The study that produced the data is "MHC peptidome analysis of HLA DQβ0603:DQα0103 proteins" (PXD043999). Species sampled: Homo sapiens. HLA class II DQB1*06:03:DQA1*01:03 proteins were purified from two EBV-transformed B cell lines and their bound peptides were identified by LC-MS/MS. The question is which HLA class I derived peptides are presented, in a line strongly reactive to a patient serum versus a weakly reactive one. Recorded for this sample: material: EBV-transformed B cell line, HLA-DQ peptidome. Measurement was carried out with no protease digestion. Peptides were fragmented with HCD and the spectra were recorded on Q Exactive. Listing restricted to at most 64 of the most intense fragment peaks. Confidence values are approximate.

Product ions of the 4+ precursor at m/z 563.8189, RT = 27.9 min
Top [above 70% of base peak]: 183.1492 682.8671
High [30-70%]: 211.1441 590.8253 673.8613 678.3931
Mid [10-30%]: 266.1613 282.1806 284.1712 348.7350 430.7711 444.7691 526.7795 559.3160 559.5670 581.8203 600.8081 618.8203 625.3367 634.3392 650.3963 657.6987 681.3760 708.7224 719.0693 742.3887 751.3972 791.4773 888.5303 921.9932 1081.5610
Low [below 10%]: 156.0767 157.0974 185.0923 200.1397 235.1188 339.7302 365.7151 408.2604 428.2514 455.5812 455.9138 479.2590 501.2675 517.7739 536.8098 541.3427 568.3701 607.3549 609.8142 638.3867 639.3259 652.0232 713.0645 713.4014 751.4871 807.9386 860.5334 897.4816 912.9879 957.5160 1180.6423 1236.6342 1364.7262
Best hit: PLAKDLLHPSPEEEKRKHK, 99%
Mods: none | Elemental formula: C100H166N30O29 | Intensity explained: 72% | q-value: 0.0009 | Order taken from the database: D5-L6, P11-E14, R16-K17, H18-K19
Assignments:
157.0974 internal PS-CO
183.1492 a2
185.0923 internal PS
200.1397 internal AK
211.1441 b2
235.1188 internal HP
266.1613 y2-H2O
282.1806 b3
284.1712 y2
348.7350 y5++
428.2514 internal LAKD
444.7691 b8++
455.5812 y11+++
455.9138 y11+++ isotope
479.2590 internal DLLH
501.2675 y12+++
536.8098 b10++
559.3160 precursor-H2O++++
559.5670 precursor-NH3++++
568.3701 y4
581.8203 y9-H2O++
590.8253 y9++
625.3367 y10-H2O++
634.3392 y10++
638.3867 b6
657.6987 y16+++
673.8613 y11-H2O++
681.3760 y17+++
682.8671 y11++
719.0693 y18+++
742.3887 y12-H2O++
751.3972 y12++
807.9386 y13++
860.5334 a8
888.5303 b8
912.9879 y15-H2O++
921.9932 y15++
1180.6423 y9
1364.7262 y11